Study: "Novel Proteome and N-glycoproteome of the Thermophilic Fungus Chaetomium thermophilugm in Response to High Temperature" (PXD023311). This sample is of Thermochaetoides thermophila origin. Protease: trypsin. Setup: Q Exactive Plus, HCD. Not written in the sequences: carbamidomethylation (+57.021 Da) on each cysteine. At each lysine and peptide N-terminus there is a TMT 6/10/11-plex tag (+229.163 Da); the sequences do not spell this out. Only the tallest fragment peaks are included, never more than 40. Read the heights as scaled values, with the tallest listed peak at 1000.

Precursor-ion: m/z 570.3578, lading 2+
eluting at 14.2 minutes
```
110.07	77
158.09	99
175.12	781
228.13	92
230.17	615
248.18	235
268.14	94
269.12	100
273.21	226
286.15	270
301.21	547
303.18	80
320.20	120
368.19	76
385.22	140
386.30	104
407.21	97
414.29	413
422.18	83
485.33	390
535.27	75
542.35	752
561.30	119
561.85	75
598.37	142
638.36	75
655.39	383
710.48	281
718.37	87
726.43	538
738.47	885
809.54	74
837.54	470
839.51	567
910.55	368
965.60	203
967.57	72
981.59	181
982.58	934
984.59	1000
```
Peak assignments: 158.09 is y1-NH3, 175.12 is y1, 228.13 is internal-VQ, 230.17 is whole tag, 273.21 is a1, 286.15 is y2-NH3, 301.21 is b1, 303.18 is y2, 385.22 is y3-NH3, 386.30 is a2, 414.29 is b2, 485.33 is b3, 542.35 is b4, 561.85 is p-NH3++, 598.37 is y5, 638.36 is y6-NH3, 655.39 is y6, 710.48 is a6, 726.43 is y7, 738.47 is b6, 809.54 is a7, 837.54 is b7, 839.51 is y8, 965.60 is b8
First choice: ALAGPVVQR
Posterior probability: 0.99
PTMs: only the fixed ones
Precursor mass error: -1.3 ppm
Cleavages seen: 7 of 8
Source protein: Uncharacterized protein (CTHT_0029880, G0S8H3)
Residues: 660-668
Taxon: Chaetomium thermophilum
Neutral mass: 1138.701 Da